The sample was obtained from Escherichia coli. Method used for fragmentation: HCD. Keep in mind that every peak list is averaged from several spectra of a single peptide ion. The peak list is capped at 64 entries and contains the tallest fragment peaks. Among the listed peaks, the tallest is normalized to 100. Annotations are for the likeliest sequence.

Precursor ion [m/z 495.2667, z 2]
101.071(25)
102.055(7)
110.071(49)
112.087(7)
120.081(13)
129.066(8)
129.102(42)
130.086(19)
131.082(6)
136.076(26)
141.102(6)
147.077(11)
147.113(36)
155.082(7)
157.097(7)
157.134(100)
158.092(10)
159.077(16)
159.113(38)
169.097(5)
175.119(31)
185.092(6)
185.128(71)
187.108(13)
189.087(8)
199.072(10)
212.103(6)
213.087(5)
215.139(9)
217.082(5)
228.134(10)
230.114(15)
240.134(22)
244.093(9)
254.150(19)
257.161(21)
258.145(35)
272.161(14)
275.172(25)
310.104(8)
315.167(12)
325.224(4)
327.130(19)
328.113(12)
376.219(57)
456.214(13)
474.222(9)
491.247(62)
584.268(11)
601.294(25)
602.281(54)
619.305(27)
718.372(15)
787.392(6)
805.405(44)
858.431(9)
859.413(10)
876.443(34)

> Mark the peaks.
y1 +K at 147.113 | y2 +Q at 275.172 | y3 +T at 376.219 | y4 +N[+0.9840] at 491.247 | y5 +Q at 619.305 | y6 +V at 718.372 | y7 +S at 805.405 | y8 +A at 876.443 | b2 +IA at 185.128 | b3 +S at 272.161 | y1-H2O at 129.102 | y1-NH3 at 130.086 | y2-H2O at 257.161 | y2-NH3 at 258.145 | y4-NH3 at 474.222 | y5-H2O at 601.294 | y5-NH3 at 602.281 | y7-H2O at 787.392 | y8-H2O at 858.431 | y8-NH3 at 859.413 | b3-H2O at 254.150 | a2 at 157.134 | int. AS-CO at 131.082 | int. AS at 159.077 | int. SV-CO at 159.113 | int. SV-H2O at 169.097 | int. SV at 187.108 | int. N[+0.9840]T-CO at 189.087 | int. N[+0.9840]T-H2O at 199.072 | int. TQ-H2O at 212.103 | int. N[+0.9840]T at 217.082 | int. VQ at 228.134 | int. TQ at 230.114 | int. QN[+0.9840] at 244.093 | int. SVQ at 315.167 | imm. Q at 101.071

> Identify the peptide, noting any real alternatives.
{"IASVQN[+0.9840]TQK": 0.99}